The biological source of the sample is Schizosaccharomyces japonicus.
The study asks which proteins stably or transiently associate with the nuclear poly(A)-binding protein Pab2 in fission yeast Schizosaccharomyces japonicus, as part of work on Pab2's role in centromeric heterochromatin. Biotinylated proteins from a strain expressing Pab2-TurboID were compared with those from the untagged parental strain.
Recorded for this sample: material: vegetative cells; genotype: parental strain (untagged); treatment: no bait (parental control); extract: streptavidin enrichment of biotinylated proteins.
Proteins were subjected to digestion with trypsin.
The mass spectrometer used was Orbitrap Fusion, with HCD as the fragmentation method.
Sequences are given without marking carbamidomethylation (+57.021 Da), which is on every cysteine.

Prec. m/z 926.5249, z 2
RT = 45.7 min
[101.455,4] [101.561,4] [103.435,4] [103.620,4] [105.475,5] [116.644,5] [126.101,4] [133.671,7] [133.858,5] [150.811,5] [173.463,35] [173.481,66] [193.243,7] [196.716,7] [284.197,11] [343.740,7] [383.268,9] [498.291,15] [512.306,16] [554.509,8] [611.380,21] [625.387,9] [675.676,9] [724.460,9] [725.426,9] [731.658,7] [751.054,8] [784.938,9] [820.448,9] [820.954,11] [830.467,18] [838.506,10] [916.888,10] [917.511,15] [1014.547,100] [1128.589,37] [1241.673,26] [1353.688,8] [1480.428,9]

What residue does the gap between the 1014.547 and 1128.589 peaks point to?
Taking the difference yields 114.042, in agreement with asparagine (N), residue mass 114.043.

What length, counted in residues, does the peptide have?
Peptide length = 17 residues.

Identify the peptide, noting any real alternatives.
VLAVDLLNPSPESELKK
Match probability: 0.99

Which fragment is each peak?
y7 (830.47), y8 +S (917.51), y9 +P (1014.55), y10 +N (1128.59), y11 +L (1241.67), y14²⁺ +VDL (784.94), y15²⁺ +A (820.45), b3 +VLA (284.20), b4 +V (383.27), b5 +D (498.29), b6 +L (611.38), b7 +L (724.46), b8 +N (838.51), y15²⁺ 13C (820.95)

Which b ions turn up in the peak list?
b3, b4, b5, b6, b7 and b8.

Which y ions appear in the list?
y7, y8, y9, y10, y11, y14 and y15.

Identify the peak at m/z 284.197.
The peak at m/z 284.197 is assigned to b3, which represents the first 3 residues (VLA), charge 1+.

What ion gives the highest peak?
At m/z 1014.547 the ion is y9, which denotes the last 9 residues (PSPESELKK), charge 1+.